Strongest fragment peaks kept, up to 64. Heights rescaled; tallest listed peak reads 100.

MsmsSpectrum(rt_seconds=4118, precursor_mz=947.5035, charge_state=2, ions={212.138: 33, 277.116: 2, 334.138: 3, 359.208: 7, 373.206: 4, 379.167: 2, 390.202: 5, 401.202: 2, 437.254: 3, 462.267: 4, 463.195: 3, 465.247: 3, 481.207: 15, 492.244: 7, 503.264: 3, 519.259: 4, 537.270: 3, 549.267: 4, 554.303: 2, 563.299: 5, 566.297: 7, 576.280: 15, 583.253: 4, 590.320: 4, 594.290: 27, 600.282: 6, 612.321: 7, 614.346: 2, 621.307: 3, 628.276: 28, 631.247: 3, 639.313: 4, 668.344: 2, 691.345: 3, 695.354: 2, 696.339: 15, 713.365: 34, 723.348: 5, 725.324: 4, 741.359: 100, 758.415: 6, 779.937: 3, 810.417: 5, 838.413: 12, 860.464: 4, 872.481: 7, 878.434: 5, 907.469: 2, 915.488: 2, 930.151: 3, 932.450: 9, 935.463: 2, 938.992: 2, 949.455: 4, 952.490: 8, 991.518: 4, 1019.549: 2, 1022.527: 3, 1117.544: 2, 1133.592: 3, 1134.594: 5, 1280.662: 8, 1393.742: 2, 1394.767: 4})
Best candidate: TSALQLFNFPEAISISR
Confidence: 0.90
PTMs: none | Formula: C86H136N22O26 | Theoretical neutral mass: 1892.9996 Da | Precursor error: -3.8 ppm | Share of listed intensity explained: 7% | Residues whose order the peaks leave open: T1-L4, P10-I13, S14-R17
Peak identities: 373.206 [b4] | 462.267 [y4] | 614.346 [b6] | 872.481 [y8] | 938.992 [precursor-NH3^2] | 1019.549 [y9] | 1022.527 [b9] | 1133.592 [y10] | 1280.662 [y11] | 1393.742 [y12]

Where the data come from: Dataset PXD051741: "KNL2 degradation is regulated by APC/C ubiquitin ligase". The sample was sourced from Arabidopsis thaliana. Sample details: extract: IgG bead affinity purification, in-gel tryptic digest. Digestion enzyme: trypsin. Mass spectrometer used: maXis.